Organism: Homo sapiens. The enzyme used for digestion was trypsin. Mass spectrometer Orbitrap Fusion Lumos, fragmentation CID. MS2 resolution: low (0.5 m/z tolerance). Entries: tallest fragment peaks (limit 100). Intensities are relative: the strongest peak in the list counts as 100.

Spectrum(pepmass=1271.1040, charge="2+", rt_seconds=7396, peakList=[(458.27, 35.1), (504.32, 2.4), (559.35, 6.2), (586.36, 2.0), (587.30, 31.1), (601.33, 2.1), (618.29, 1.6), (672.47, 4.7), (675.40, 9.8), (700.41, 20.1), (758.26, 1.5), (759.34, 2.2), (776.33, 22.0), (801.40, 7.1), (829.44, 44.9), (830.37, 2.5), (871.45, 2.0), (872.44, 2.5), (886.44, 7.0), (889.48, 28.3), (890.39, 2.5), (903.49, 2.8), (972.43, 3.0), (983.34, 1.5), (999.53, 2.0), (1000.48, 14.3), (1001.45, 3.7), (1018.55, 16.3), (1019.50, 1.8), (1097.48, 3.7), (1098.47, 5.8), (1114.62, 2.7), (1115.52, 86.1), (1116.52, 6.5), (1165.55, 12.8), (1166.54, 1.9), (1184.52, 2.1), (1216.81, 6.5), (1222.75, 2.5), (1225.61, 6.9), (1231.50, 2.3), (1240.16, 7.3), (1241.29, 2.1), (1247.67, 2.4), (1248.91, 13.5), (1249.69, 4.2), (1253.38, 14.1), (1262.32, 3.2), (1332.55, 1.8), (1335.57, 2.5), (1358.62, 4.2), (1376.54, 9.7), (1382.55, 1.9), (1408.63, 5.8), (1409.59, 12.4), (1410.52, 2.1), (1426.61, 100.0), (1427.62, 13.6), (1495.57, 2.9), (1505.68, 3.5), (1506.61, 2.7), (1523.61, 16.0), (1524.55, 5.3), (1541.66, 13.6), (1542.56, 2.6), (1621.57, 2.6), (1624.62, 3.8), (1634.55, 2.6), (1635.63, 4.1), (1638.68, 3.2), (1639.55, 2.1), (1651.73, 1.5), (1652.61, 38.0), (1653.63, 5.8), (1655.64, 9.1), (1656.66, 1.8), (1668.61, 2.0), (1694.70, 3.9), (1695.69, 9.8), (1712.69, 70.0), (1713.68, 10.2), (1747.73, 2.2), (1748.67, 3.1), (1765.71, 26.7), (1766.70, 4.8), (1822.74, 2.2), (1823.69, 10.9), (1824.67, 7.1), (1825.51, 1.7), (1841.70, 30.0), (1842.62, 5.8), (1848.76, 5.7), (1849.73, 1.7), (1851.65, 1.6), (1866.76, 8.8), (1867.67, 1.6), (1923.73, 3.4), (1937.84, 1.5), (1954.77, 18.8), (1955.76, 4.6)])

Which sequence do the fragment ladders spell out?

Given a precursor m/z of 1271.1040 and a charge of 2+, the neutral mass equals 2540.193 Da.

y series, reading in from the C-terminus, initial value water plus a proton (19.018):
y 504.32: +485.30 = tentatively K(+229.16) + Q, order unknown
y 618.29: +113.97 = N
y 675.40: +57.11 = G
y 776.33: +100.93 = T
y 889.48: +113.15 = L/I
y 1018.55: +129.07 = E
y 1165.55: +147.00 = F
y 1426.61: +261.06 = tentatively C(+57.02) + T, or F + N, or M(+15.99) + N, order unknown
y 1541.66: +115.05 = D
y 1655.64: +113.98 = N
y 1712.69: +57.05 = G
y 1841.70: +129.01 = E
y 1954.77: +113.07 = L/I
Mass difference, last y ion to MH+: 586.43 = maybe K(+229.16), after taking off the terminal +229.16

In the b series, reading runs from the N-terminus and begins at a proton (1.007):
b2 458.27: +457.26 = tentatively D + L/I, or E + V, or M + P, or N + N, after taking off the terminal +229.16, order unknown
b3 587.30: +129.03 = E
b4 700.41: +113.11 = L/I
b5 829.44: +129.03 = E
b6 886.44: +57.00 = G
b7 1000.48: +114.04 = N
b8 1115.52: +115.04 = D
b10 1376.54: +261.02 = tentatively C(+57.02) + T, or F + N, or M(+15.99) + N, order unknown
b11 1523.61: +147.07 = F
b12 1652.61: +129.00 = E
b13 1765.71: +113.10 = L/I
b14 1866.76: +101.05 = T
b15 1923.73: +56.97 = G

These singly charged ions give only part of the sequence: {457.26}ELEGND{261.02}FELTGN{485.30}. Read L as L or I.

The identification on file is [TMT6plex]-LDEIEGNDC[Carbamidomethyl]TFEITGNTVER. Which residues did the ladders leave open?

457.26 Da is [TMT6plex]-LD, whose residues add up to 457.274.
261.02 Da is C[Carbamidomethyl]T, whose residues add up to 261.078.
485.30 Da is TVER, whose residues add up to 485.260.
The whole peptide comes to 2540.190 Da, against 2540.193 measured.

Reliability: 99%
Peak labels: {"y12": 1426.61, "b8": 1115.52, "y15": 1712.69, "b5": 829.44, "b12": 1652.61, "b2": 458.27, "b3": 587.30, "y16": 1841.70, "y8": 889.48, "b13": 1765.71, "y7": 776.33, "b4": 700.41, "y17": 1954.77, "y9": 1018.55, "b11": 1523.61, "b7": 1000.48, "y13": 1541.66, "y12 M+1": 1427.62, "y10": 1165.55, "y12-NH3": 1409.59, "y16-H2O": 1823.69, "y15 M+1": 1713.68, "y6": 675.40, "y15-NH3": 1695.69, "b10": 1376.54, "y14": 1655.64, "b14": 1866.76, "a5": 801.40, "b6": 886.44, "b8 M+1": 1116.52, "a3": 559.35, "b8-NH3": 1098.47, "b12 M+1": 1653.63, "y12-H2O": 1408.63, "y16 M+1": 1842.62, "b14-H2O": 1848.76, "b13 M+1": 1766.70, "a4": 672.47, "y17 M+1": 1955.76, "b10-H2O": 1358.62, "b12-NH3": 1635.63, "y15-H2O": 1694.70, "b8-H2O": 1097.48, "b11-H2O": 1505.68, "b15": 1923.73, "y14-NH3": 1638.68, "b13-NH3": 1748.67, "a7": 972.43, "y13 M+1": 1542.56, "y8-NH3": 872.44, "y8 M+1": 890.39, "b5 M+1": 830.37, "a9": 1247.67, "y4": 504.32, "b13-H2O": 1747.73, "y7-NH3": 759.34, "y14-NH3 M+1": 1639.55, "y5-NH3": 601.33, "y12-NH3 M+1": 1410.52, "y8-H2O": 871.45, "y10 M+1": 1166.54, "y9 M+1": 1019.50, "y14 M+1": 1656.66, "b14 M+1": 1867.67, "y5": 618.29, "y17-NH3": 1937.84}